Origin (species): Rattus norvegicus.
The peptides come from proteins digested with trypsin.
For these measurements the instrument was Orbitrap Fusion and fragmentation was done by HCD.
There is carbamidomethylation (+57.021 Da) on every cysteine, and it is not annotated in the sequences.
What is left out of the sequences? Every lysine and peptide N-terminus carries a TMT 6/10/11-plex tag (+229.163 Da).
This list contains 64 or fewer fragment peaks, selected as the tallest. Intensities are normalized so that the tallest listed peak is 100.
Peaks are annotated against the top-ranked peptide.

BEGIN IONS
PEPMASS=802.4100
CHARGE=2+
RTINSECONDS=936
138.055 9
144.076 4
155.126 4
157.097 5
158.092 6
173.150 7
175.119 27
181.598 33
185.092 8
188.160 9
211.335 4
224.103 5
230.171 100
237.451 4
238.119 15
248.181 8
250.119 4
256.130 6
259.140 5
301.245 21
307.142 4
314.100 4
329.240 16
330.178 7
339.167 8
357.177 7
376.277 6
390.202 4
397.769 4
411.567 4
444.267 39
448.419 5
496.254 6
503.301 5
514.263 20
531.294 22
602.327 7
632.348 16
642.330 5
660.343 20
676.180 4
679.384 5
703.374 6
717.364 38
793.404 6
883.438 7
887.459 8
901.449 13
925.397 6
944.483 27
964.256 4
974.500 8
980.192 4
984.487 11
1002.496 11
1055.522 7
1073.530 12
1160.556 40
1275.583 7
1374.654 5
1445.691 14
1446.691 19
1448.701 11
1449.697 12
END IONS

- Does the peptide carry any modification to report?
  Nope.

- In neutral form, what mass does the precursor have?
  First m/z − 1.00728, then × 2: 1602.805 Da.

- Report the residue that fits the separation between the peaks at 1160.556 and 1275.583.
  Gap of 115.027 observed, consistent with residue mass 115.027 for aspartate (D).

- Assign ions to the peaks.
  y1+ +R 175.119, y6+ 602.327, y7+ +T 703.374, y9+ +PS 887.459, y10+ +G 944.483, y12+ +SE 1160.556, y13+ +D 1275.583, b1+ +V 329.240, b2+ +D 444.267, b3+ +S 531.294, b4+ +E 660.343, b5+ +G 717.364, b7+ +PS 901.449, b8+ +T 1002.496, b9+ +A 1073.530, y1-NH3+ 158.092, y2-NH3+ 259.140, y3-NH3+ 330.178, y5-NH3+ 514.263, b4-H2O+ 642.330, b7-H2O+ 883.438, b8-H2O+ 984.487, b9-H2O+ 1055.522, a1+ 301.245, a3+ 503.301, a4+ 632.348, a8+ 974.500, p-H2O++ 793.404, PS-CO internal 157.097, PS internal 185.092, APS-H2O internal 238.119, APS internal 256.130, PSTA internal 357.177, intact tag 230.171

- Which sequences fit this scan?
  VDSEGPSTAPSATR
Assignment confidence: secure

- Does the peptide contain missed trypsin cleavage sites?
  There are none.

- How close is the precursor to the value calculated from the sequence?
  By calculation the m/z is 802.4099, which means an error of +0.1 ppm.

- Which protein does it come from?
  Multiple myeloma tumor-associated protein 2 homolog (Mmtag2, Q5M9I6), residues 153 to 166 (other genes whose proteins hold it: 1).

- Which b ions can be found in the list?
  b1, b2, b3, b4, b5, b7, b8 and b9.